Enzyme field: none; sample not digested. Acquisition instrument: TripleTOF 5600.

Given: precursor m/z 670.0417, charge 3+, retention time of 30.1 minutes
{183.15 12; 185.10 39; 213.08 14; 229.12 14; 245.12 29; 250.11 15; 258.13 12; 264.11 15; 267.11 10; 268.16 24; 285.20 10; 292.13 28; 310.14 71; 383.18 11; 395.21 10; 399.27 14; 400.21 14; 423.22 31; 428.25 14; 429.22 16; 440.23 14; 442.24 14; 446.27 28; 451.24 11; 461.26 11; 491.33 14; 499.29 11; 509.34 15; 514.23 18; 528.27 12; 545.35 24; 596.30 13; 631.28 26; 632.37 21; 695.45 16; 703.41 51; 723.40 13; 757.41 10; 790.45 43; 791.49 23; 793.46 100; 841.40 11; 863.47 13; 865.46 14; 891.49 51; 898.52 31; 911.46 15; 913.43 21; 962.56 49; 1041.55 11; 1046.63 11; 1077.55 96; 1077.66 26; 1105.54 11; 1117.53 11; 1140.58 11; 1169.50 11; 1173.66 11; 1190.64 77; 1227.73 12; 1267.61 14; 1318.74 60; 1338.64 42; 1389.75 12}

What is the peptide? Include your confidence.
DPPIPVAKIDATSASVLASR
Estimated confidence: 0.99

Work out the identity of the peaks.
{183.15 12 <n/a>; 185.10 39 <n/a>; 213.08 14 <b2>; 229.12 14 <int ID>; 245.12 29 <n/a>; 250.11 15 <n/a>; 258.13 12 <n/a>; 264.11 15 <n/a>; 267.11 10 <n/a>; 268.16 24 <n/a>; 285.20 10 <n/a>; 292.13 28 <b3-H2O>; 310.14 71 <b3>; 383.18 11 <n/a>; 395.21 10 <n/a>; 399.27 14 <n/a>; 400.21 14 <n/a>; 423.22 31 <b4>; 428.25 14 <int AKID>; 429.22 16 <n/a>; 440.23 14 <n/a>; 442.24 14 <n/a>; 446.27 28 <y4>; 451.24 11 <n/a>; 461.26 11 <n/a>; 491.33 14 <n/a>; 499.29 11 <n/a>; 509.34 15 <int PVAKI>; 514.23 18 <n/a>; 528.27 12 <n/a>; 545.35 24 <y5>; 596.30 13 <n/a>; 631.28 26 <n/a>; 632.37 21 <y6>; 695.45 16 <n/a>; 703.41 51 <y7>; 723.40 13 <b15-H2O++>; 757.41 10 <n/a>; 790.45 43 <y8>; 791.49 23 <n/a>; 793.46 100 <y16++>; 841.40 11 <n/a>; 863.47 13 <n/a>; 865.46 14 <b18-NH3++>; 891.49 51 <y9>; 898.52 31 <y18++>; 911.46 15 <n/a>; 913.43 21 <n/a>; 962.56 49 <n/a>; 1041.55 11 <n/a>; 1046.63 11 <n/a>; 1077.55 96 <y11>; 1077.66 26 <n/a>; 1105.54 11 <n/a>; 1117.53 11 <n/a>; 1140.58 11 <n/a>; 1169.50 11 <n/a>; 1173.66 11 <n/a>; 1190.64 77 <y12>; 1227.73 12 <n/a>; 1267.61 14 <n/a>; 1318.74 60 <y13>; 1338.64 42 <n/a>; 1389.75 12 <y14>}

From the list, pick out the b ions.
b2, b3 and b4.

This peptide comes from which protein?
Protein disulfide-isomerase A4 (PDIA4, P13667), residues 112 to 131.

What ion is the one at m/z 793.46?
The identity of the m/z 793.46 peak is y16++: the last 16 residues (PVAKIDATSASVLASR), charge 2+.